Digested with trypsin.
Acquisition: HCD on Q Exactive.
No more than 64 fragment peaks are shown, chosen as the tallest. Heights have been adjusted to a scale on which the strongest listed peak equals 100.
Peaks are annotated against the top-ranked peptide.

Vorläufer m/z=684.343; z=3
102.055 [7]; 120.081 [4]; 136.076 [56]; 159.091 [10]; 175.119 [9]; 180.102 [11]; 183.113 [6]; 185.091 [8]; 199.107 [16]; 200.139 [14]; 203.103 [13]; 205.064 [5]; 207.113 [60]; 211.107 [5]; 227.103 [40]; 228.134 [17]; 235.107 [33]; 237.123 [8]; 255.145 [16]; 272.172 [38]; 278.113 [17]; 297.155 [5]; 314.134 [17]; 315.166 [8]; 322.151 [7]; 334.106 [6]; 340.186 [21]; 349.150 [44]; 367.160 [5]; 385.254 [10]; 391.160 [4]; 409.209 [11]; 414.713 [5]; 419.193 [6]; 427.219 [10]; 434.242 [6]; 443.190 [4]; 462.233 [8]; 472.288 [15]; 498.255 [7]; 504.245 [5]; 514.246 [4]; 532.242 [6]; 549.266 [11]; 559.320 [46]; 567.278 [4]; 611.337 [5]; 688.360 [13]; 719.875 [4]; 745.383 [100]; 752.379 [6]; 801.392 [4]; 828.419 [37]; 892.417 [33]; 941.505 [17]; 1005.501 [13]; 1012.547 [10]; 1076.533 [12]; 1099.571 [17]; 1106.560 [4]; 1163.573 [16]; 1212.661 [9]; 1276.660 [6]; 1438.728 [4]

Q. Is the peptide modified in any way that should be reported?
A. Yes, record oxidation on M12.

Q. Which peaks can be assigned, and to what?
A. {"745.383": "y7", "207.113": "a2", "136.076": "imm. Y", "559.320": "y5", "349.150": "b3", "227.103": "internal PE", "272.172": "y2", "828.419": "y8-CH4SO", "235.107": "b2", "892.417": "y8", "340.186": "internal PEL", "1099.571": "y11-CH4SO", "941.505": "y9-CH4SO", "228.134": "y4-NH3++", "314.134": "internal SPE", "278.113": "internal YN", "1163.573": "y11", "255.145": "y2-NH3", "199.107": "internal PE-CO", "472.288": "y4", "1005.501": "y9", "688.360": "y6", "1076.533": "y10", "549.266": "b5", "385.254": "y3", "1012.547": "y10-CH4SO", "427.219": "internal LSPE", "175.119": "y1", "1212.661": "y12-CH4SO", "185.091": "internal SP", "315.166": "internal NLS", "462.233": "b4", "498.255": "internal PELSA", "102.055": "imm. E", "419.193": "internal SALM(+15.99)", "532.242": "b5-NH3", "334.106": "internal M(+15.99)GE", "1276.660": "y12", "434.242": "a4", "611.337": "internal PELSAL", "297.155": "internal NLS-H2O", "205.064": "internal M(+15.99)G"}

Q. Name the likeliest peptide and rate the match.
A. {"AYNLSPELSALM(+15.99)GESSLPR": "confident, 99%"}

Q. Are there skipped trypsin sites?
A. No.

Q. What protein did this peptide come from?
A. LD45195p (Non2, Q9VZY0), residues 171 to 189.

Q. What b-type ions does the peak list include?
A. b2, b3, b4 and b5.

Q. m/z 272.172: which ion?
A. What appears at m/z 272.172 is y2, namely the last 2 residues (PR), charge 1+.